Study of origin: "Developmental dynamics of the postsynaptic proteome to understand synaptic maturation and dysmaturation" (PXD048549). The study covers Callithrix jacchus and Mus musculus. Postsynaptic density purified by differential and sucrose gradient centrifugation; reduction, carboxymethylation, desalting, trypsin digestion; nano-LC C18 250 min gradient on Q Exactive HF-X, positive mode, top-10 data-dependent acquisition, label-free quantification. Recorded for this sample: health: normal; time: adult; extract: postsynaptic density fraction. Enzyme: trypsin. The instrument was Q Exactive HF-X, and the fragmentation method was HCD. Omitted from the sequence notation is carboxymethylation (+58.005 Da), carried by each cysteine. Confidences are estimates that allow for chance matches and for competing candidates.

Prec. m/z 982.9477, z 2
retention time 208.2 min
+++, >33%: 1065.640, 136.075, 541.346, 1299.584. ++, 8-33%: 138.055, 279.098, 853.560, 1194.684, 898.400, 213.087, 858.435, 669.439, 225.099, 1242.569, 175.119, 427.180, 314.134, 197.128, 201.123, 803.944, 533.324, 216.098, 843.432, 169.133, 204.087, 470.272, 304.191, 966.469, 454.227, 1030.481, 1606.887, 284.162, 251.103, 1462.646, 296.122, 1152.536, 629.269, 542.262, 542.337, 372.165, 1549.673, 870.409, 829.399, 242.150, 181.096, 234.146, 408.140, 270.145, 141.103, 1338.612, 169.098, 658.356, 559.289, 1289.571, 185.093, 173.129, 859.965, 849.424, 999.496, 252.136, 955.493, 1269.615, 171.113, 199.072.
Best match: APTFSYGPDGNGFSLGYSK 90%
Elemental formula: C90H125N21O29
Precursor error: -7.3 ppm
Matched intensity: 15%
Protein: Palmitoyltransferase (ZDHHC20, F7I8C0)
Species: Callithrix jacchus
Neutral mass: 1963.881 Da
Residues the ladder does not order: A1-P2, F4-N11, G12-L15, G16-Y17, S18-K19
Annotation: 234.146 = y2+, 454.227 = y4+, 858.435 = y8+, 169.098 = b2+, 270.145 = b3+, 252.136 = b3-H2O+, 141.103 = a2+, 242.150 = a3+, 136.075 = imm. Y